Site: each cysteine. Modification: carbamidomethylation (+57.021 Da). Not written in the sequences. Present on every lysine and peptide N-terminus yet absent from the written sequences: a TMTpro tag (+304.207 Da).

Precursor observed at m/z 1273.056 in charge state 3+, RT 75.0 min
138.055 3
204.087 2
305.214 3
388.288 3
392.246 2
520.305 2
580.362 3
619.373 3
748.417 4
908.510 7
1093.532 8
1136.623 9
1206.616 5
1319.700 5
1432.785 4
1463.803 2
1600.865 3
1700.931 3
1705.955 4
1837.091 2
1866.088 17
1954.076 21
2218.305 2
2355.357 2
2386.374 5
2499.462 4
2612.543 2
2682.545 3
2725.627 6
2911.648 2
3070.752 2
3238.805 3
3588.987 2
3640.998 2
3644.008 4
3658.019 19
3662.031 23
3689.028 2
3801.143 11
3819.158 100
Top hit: SQVETEDLILKPGVVHVIDIDRGDEK
How sure: 99%
Mods: only the fixed ones; Elemental formula: C150[13C]21H285N37[15N]6O53; Intensity explained: 20%; Bonds covered: 13 of 25; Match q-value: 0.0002; Stretches of unproven order: T5-D7, K11-V15, V17-D19, I20-D21, R22-D24, E25-K26
Interpreted peaks:
- whole tag, 305.214
- b1, 392.246
- b2, 520.305
- y2, 580.362
- b3, 619.373
- b4, 748.417
- y5, 908.510
- b7, 1093.532
- y7, 1136.623
- b8, 1206.616
- b9, 1319.700
- b10, 1432.785
- y10, 1463.803
- y11, 1600.865

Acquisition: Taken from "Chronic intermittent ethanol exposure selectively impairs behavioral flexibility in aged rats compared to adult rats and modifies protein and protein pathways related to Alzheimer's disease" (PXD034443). The analysed material came from Rattus norvegicus. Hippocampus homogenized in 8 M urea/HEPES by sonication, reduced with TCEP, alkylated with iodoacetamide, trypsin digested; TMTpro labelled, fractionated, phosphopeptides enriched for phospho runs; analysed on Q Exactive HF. Digestion was done with trypsin. Mass spectrometer used: Q Exactive HF.